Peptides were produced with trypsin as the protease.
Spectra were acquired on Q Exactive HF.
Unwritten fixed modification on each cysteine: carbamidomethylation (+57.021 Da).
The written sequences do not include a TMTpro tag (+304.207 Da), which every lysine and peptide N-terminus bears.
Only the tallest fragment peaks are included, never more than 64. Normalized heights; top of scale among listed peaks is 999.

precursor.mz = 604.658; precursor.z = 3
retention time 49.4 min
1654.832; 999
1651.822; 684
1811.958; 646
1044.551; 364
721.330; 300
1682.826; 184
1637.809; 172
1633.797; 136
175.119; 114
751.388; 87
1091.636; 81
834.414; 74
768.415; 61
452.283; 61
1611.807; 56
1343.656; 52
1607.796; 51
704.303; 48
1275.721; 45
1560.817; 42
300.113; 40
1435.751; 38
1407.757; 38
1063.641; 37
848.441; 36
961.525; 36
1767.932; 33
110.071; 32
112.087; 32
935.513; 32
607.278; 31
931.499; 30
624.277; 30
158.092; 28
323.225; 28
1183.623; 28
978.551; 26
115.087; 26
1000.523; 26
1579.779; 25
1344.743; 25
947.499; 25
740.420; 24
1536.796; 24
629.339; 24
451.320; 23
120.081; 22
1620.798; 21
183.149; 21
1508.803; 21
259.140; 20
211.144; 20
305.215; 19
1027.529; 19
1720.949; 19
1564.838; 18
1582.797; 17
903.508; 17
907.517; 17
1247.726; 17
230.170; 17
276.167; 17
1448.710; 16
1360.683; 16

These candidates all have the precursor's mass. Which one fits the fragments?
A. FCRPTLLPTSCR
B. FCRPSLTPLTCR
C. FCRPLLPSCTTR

C (FCRPLLPSCTTR).

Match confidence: almost certain, 99%
Fragment annotation:
mz,ion
175.12,y1
276.17,y2
624.28,y5
721.33,y6
834.41,y7
947.50,y8
1044.55,y9
1360.68,y11
452.28,b1
768.42,b3
978.55,b5
1091.64,b6
1275.72,b8
1435.75,b9
1536.80,b10
158.09,y1-17
259.14,y2-17
704.30,y6-17
1027.53,y9-17
1183.62,y10-17
1343.66,y11-17
751.39,b3-17
848.44,b4-17
961.53,b5-17
740.42,a3
1063.64,a6
1247.73,a8
1407.76,a9
1508.80,a10
1811.96,precursor
112.09,Imm-R-17
120.08,Imm-F
305.22,whole tag